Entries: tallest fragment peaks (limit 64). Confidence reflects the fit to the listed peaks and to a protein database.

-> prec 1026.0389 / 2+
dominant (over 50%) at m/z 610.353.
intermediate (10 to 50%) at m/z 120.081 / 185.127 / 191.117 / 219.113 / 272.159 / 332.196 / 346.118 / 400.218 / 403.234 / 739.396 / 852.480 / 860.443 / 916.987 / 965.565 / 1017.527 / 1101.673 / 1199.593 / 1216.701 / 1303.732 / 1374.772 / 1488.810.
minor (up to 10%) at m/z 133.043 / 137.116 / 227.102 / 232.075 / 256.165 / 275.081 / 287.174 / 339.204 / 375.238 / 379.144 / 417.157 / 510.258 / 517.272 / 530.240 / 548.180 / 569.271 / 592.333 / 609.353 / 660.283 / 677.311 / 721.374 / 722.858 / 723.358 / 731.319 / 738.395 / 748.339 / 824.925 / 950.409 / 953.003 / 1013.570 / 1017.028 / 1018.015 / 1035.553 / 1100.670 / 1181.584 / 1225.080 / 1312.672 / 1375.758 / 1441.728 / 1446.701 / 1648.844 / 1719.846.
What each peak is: 610.35 (y5); 219.11 (b2); 852.48 (y7); 739.40 (y6); 332.20 (b3); 965.57 (y8); 1303.73 (y11); 1101.67 (y9); 120.08 (imm F); 860.44 (y15^2); 185.13 (y1); 191.12 (a2); 1488.81 (y13); 1374.77 (y12); 1216.70 (y10); 1017.53 (prec-17^2); 400.22 (y3); 916.99 (y16^2); 346.12 (internal-AC(cam)N); 1199.59 (b11); 403.23 (b4); 272.16 (y2); 824.93 (y14^2); 1441.73 (b13); 1648.84 (y14); 1312.67 (b12); 1017.03 (prec-18^2); 275.08 (internal-C(cam)N); 256.17 (internal-ALA); 133.04 (imm C(cam)); 375.24 (a4); 748.34 (b7); 232.08 (internal-AC(cam)); 1181.58 (b11-18); 950.41 (b9); 417.16 (internal-AC(cam)NA); 339.20 (internal-PIQ); 227.10 (internal-EP); 731.32 (b7-17); 677.31 (b6); 660.28 (b6-17)
Putative peptide: FALAC(cam)NASDK(+8)IIEPIQSR(+10) [secure]
Theoretical neutral mass: 2050.0636 Da | Precursor error: -0.2 ppm | Bond coverage: 15 of 17 | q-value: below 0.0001 | Protein: Replication factor C subunit 2 (RFC2, P35250) | Neutral mass: 2050.063 Da

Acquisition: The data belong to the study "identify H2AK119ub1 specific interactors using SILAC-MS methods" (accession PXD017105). Species: Homo sapiens. Recorded for this sample: strain: HEK293T; material: nuclear extract pull-down; extract: mononucleosome pull-down, in-gel digest; bait: H2AK119ub1 mononucleosome and unmodified H2A mononucleosome mixed. Protease for the digest: trypsin. Instrument: Q Exactive (fragmentation by HCD).